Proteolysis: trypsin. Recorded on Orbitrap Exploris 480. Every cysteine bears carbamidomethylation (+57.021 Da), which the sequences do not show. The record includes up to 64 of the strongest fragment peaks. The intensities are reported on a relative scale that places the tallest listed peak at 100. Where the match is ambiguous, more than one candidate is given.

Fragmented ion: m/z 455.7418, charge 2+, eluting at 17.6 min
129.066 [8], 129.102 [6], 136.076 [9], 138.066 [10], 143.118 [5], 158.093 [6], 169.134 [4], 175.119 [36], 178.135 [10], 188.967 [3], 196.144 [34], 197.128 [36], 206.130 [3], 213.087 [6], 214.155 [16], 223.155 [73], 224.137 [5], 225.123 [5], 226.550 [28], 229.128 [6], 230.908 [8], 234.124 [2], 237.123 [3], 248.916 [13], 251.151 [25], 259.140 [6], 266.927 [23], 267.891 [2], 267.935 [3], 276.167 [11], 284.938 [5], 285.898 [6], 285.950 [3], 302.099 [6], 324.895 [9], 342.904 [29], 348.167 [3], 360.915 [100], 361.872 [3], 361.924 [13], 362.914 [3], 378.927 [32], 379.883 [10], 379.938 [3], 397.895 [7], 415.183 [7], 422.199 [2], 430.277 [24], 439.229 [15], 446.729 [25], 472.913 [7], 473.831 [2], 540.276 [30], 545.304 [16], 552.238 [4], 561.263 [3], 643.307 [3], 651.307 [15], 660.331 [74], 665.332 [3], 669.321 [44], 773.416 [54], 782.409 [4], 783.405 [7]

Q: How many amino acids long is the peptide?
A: Its length is 8 residues.

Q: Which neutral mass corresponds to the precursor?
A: 909.469 Da; that is (m/z − 1.00728) times 2.

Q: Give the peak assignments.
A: 660.331 = y6+ | 223.155 = a2+ | 773.416 = y7+ | 175.119 = y1+ | 251.151 = b2+ | 430.277 = y4+ | 545.304 = y5+ | 415.183 = internal-IDDA | 158.093 = y1-NH3+ | 302.099 = internal-DDA | 229.128 = y2-NH3+ | 552.238 = b5+ | 348.167 = b3-H2O+ | 643.307 = y6-NH3+

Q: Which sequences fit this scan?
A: HIDDALAR, very high, 99%